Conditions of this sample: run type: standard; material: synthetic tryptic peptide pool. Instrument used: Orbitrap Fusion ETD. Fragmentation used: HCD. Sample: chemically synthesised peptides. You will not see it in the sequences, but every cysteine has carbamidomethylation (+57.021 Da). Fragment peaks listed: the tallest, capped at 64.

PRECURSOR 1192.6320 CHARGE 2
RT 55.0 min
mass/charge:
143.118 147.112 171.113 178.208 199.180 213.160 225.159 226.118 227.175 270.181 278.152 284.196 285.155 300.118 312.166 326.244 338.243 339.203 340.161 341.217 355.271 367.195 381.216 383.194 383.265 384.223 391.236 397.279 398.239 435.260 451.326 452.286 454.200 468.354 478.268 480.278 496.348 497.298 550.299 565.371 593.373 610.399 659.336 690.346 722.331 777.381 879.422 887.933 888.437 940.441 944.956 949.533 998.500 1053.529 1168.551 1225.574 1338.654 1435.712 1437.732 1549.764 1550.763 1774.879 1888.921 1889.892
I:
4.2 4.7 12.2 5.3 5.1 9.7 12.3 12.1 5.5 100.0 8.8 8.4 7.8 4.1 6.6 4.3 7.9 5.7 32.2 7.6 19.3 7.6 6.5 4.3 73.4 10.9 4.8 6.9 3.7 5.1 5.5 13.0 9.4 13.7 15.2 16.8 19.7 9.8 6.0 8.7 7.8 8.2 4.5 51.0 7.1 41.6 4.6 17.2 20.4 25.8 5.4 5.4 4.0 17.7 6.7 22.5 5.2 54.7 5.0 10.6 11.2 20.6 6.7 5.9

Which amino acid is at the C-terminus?
K, lysine.

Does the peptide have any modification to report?
No modifications to list.

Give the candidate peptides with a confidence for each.
1) GLVLINPQNPLGDIYSPDSLMK | very high, 99%

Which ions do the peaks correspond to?
| m/z | ion |
|---|---|
| 147.11 | y1 |
| 278.15 | y2 |
| 391.24 | y3 |
| 478.27 | y4 |
| 690.35 | y6 |
| 777.38 | y7 |
| 940.44 | y8 |
| 1053.53 | y9 |
| 1168.55 | y10 |
| 1225.57 | y11 |
| 1338.65 | y12 |
| 1435.71 | y13 |
| 1549.76 | y14 |
| 1774.88 | y16 |
| 887.93 | y16++ |
| 1888.92 | y17 |
| 944.96 | y17++ |
| 171.11 | b2 |
| 270.18 | b3 |
| 383.27 | b4 |
| 496.35 | b5 |
| 949.53 | b9 |
| 879.42 | y16-NH3++ |
| 143.12 | a2 |
| 355.27 | a4 |
| 468.35 | a5 |
| 199.18 | LI-CO internal |
| 213.16 | LV internal |
| 226.12 | PQ internal |
| 227.18 | LI internal |
| 300.12 | SPD internal |
| 326.24 | LVL internal |
| 340.16 | NPQ internal |
| 341.22 | LIN internal |
| 383.19 | PLGD internal |
| 454.20 | NPQN internal |
| 550.30 | PQNPL internal |
| 659.34 | PLGDIY internal |
| 888.44 | y16++ M+1 |
| 1550.76 | y14 M+1 |

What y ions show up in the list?
y1, y2, y3, y4, y6, y7, y8, y9, y10, y11, y12, y13, y14, y16 and y17.

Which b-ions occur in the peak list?
b2, b3, b4, b5 and b9.

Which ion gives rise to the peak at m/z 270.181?
The peak at m/z 270.181 belongs to b3, i.e. the first 3 residues (GLV), charge 1+.

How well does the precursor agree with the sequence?
Theory gives m/z 1192.6301; the error is then +1.6 ppm.